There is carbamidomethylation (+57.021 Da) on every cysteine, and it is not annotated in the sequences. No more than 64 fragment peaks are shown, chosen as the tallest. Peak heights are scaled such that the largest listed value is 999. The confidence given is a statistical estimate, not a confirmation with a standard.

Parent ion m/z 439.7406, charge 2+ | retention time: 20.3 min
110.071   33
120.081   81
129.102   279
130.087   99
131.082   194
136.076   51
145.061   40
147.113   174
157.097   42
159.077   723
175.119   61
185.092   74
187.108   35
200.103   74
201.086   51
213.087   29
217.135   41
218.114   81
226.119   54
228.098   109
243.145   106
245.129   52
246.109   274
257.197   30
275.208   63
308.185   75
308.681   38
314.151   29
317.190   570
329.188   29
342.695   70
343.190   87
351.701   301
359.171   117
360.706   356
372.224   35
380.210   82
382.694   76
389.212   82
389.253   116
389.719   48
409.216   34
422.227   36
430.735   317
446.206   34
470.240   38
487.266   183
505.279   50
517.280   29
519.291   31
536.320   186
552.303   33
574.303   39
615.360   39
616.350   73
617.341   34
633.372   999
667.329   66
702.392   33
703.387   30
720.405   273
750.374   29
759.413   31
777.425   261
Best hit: TGSPFNKK
Match probability: 99%
PTMs: none
Monoisotopic mass: 877.4658 Da
Matched intensity: 84%
Bond coverage: 7 of 7
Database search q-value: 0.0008
Specificity: one end was not made by the enzyme
Order not fixed by the main ion series: none
Peaks accounted for: immonium F at 120.081, y1-H2O at 129.102, y1-NH3 at 130.087, a2 at 131.082, int. GS at 145.061, y1 at 147.113, int. SP-CO at 157.097, b2 at 159.077, int. SP at 185.092, int. PF-CO at 217.135, a3 at 218.114, b3-H2O at 228.098, int. NK at 243.145, int. PF at 245.129, b3 at 246.109, y2-H2O at 257.197, y2 at 275.208, y5²⁺ at 317.190, y6-H2O²⁺ at 351.701, int. PFN at 359.171, y6²⁺ at 360.706, y3-NH3 at 372.224, y7-H2O²⁺ at 380.210, y7²⁺ at 389.212, y3 at 389.253, y7²⁺ iso1 at 389.719, prec-H2O²⁺ at 430.735, int. SPFN at 446.206, int. PFNK at 487.266, y4-NH3 at 519.291, y4 at 536.320, y5-NH3 at 616.350, y5 at 633.372, y6-H2O at 702.392, y6-H2O iso1 at 703.387, y6 at 720.405, y7-H2O at 759.413, y7 at 777.425

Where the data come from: Sample details: run type: standard; material: synthetic tryptic peptide pool. Fragmentation was carried out by HCD, with Orbitrap Fusion ETD as the instrument. The sample consists of synthetic peptides.